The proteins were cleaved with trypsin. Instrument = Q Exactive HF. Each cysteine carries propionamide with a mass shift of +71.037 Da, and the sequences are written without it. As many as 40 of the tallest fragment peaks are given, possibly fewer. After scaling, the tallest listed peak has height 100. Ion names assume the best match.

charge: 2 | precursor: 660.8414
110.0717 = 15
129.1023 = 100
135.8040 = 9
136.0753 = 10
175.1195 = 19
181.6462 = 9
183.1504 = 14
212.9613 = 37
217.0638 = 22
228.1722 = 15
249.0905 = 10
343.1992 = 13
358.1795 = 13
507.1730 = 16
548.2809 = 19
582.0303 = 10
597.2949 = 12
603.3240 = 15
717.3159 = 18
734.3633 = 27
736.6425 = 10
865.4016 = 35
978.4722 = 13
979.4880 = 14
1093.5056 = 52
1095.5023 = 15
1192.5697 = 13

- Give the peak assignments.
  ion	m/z
y_1	175.1195
y_5	603.3240
y_6	734.3633
y_7	865.4016
y_8	978.4722
y_9	1093.5056
y_10	1192.5697
b_2	228.1722
b_3	343.1992

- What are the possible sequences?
  KVDLMMNVNTR
How sure: very high, 99%
Lower-ranked matches: nothing close